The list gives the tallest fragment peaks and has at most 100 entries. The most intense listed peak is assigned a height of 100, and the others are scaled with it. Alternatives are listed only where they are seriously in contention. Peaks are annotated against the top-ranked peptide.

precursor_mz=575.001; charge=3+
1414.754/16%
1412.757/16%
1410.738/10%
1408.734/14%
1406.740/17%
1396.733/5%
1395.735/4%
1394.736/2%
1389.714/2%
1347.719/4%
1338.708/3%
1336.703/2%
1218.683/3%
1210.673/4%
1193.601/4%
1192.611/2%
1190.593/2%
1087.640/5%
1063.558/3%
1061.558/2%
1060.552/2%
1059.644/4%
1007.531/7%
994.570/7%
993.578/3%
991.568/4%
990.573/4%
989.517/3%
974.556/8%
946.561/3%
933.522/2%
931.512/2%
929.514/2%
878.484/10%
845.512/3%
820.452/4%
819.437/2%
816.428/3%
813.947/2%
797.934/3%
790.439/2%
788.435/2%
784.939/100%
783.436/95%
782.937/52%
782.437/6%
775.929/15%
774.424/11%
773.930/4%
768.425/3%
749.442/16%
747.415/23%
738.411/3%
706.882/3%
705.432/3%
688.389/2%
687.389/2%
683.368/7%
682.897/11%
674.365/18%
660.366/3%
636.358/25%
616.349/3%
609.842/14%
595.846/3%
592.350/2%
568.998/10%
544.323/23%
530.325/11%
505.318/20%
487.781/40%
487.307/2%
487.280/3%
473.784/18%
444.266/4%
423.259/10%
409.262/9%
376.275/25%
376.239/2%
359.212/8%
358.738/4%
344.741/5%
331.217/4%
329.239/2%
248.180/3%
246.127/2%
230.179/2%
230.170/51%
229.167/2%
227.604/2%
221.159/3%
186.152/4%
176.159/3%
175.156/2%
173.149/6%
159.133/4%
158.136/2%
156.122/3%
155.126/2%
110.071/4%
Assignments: tag ion 230.170, a1 331.217, b2^2 358.738, b1 359.212, y1 376.275, b3^2 423.259, y2-H2O 487.307, b4^2 487.781, y2 505.318, b5^2 544.323, parent-H2O^3 568.998, b6^2 609.842, K(tmt)EE internal 616.349, y3 636.358, b7^2 674.365, y7^2 682.897, y4 749.442, b3 845.512, y5 878.484, a4 946.561, b4 974.556, y6-H2O 989.517, y6 1007.531, a5 1059.644, b5 1087.640, b6 1218.683, b7 1347.719
Best candidate: (tmt)-EK(tmt)EELMEK(tmt) (0.99)
Chemical formula: C67[13C]12H134N13[15N]3O23S | Theoretical neutral mass: 1721.9842 Da | Intensity explained: 36% | Backbone bonds with an ion: 7 of 7 | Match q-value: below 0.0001 | Taxon: Mus musculus | Observed mass: 1721.981 Da

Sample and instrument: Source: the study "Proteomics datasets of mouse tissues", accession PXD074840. Species sampled: Mus musculus. Recorded for this sample: strain: C57BL/6N; sex: male and female mixed in TMT set. The protease here was trypsin. Fragmentation was carried out by HCD, with Orbitrap Exploris 240 as the instrument.